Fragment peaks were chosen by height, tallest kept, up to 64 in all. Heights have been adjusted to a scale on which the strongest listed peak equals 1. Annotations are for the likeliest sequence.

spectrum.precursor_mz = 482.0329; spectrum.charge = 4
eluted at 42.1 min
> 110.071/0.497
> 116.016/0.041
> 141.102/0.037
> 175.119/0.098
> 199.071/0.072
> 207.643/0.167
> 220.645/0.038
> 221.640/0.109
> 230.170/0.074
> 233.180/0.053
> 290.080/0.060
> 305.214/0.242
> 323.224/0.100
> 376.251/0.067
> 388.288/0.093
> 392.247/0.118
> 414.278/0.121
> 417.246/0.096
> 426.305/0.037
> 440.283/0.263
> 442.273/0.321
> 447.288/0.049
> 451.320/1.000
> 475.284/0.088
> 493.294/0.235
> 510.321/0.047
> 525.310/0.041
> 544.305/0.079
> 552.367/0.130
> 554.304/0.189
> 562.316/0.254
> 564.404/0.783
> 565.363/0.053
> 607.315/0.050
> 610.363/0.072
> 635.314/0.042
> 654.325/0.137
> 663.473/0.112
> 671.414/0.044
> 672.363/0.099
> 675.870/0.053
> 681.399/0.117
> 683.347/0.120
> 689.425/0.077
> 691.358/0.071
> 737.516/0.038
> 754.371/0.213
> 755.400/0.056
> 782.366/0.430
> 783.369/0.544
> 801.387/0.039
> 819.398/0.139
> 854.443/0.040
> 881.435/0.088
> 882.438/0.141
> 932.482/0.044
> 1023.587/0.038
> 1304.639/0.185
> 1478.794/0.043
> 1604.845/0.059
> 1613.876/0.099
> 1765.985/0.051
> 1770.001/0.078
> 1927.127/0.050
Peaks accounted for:
- y1+ +K[TMTpro], 451.32
- y2+ +T, 552.37
- y3+ +H, 689.43
- b1+ +[TMTpro]-H, 442.27
- b1++, 221.64
- b3+ +PA, 610.36
- b4+ +A, 681.40
- y3-H2O+, 671.41
- a1+, 414.28
- Imm-H, 110.07
- cleaved tag, 305.21
Rank 1: [TMTpro]-HPAAIVDDLHTK[TMTpro]
Assignment confidence: high, 99%
Modifications: a TMTpro tag on the N-terminus and a TMTpro tag on K12; Molecular formula: C74[13C]14H143N19[15N]4O24; Precursor mass error: -0.1 ppm; Intensity explained: 30%; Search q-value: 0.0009; Protein's organism: Rattus norvegicus; Observed mass: 1924.102 Da; Order not shown by the fragments: P2-A3, I5-L9

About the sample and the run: This one is from Rattus norvegicus. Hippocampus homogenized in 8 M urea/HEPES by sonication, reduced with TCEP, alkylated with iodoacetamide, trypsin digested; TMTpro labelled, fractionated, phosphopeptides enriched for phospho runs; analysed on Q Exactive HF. The sample: material: hippocampus; time: aged (70 weeks old at start); tmt mix: ethanol gavage and water gavage rats; fraction: 1. For digestion, trypsin was used. For these measurements the instrument was Q Exactive HF.